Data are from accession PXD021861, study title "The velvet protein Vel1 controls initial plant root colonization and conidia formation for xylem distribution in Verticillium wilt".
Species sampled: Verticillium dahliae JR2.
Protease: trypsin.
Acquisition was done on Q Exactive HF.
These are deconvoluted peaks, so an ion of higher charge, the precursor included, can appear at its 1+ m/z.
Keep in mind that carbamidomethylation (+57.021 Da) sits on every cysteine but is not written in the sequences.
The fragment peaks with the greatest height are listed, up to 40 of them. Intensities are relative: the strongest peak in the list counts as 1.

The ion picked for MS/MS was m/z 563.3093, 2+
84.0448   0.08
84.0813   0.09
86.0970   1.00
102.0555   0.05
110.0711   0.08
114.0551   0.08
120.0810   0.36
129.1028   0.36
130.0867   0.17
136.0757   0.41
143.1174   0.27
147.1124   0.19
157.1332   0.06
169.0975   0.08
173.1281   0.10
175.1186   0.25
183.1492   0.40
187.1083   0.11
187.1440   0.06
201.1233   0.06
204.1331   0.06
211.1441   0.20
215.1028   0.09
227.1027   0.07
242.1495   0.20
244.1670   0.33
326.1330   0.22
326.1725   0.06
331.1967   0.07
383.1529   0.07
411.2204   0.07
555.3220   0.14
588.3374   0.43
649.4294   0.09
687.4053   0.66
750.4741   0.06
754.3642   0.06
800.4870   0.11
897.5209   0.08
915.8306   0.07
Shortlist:
1. (ac)-ADPIVGLSSPK	secure, 99%
PTMs: acetylation on the N-terminus | Precursor error: -3.3 ppm | Share of listed intensity explained: 61% | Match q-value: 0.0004 | Order taken from the database: D2-P3, G6-S8
Peaks accounted for:
m/z 86.0970: L/I immonium
m/z 687.4053: y(7)+
m/z 588.3374: y(6)+
m/z 183.1492: int. PI-CO
m/z 129.1028: y(1)-H2O+
m/z 244.1670: y(2)+
m/z 326.1330: b(3)+
m/z 211.1441: int. PI
m/z 147.1124: y(1)+
m/z 130.0867: y(1)-NH3+
m/z 800.4870: y(8)+
m/z 173.1281: int. LS-CO
m/z 84.0813: K-NH3 immonium
m/z 114.0551: b(1)+
m/z 331.1967: y(3)+
m/z 326.1725: int. DPI
m/z 201.1233: int. LS